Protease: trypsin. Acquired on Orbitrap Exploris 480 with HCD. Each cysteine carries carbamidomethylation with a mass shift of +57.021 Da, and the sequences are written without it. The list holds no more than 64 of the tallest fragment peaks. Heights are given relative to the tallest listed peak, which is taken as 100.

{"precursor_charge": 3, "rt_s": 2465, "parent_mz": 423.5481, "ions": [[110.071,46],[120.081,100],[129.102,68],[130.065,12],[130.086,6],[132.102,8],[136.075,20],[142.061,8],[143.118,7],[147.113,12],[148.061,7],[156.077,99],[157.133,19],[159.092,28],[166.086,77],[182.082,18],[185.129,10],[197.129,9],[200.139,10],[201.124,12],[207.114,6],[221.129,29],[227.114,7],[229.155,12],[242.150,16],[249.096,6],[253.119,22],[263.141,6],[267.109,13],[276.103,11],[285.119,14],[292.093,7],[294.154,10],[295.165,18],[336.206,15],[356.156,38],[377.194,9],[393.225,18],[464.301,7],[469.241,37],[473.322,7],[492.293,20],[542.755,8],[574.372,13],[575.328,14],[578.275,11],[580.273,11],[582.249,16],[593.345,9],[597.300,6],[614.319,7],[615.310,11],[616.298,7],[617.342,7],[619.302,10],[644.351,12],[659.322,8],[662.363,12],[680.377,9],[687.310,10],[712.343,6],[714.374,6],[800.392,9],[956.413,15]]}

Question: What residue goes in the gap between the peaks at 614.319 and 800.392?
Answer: Measured gap 186.073 versus residue mass 186.079: a match to tryptophan (W).

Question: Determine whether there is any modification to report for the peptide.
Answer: No, none to report.

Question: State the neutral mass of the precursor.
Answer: The value is 1267.622 Da, the product of (m/z − 1.00728) and 3.

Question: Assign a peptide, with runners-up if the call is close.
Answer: IAKDEGWLAEH, probability 99%

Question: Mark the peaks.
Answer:
mz,ion
156.077,y1
110.071,imm. H
356.156,y3
469.241,y4
159.092,imm. W
157.133,a2
956.413,y8
285.119,y2
267.109,y2-H2O
578.275,y10²⁺
185.129,b2
800.392,b7
542.755,y9²⁺
614.319,b6
712.343,y6

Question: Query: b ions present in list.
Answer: b2, b6 and b7.

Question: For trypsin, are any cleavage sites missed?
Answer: 1, located after K3.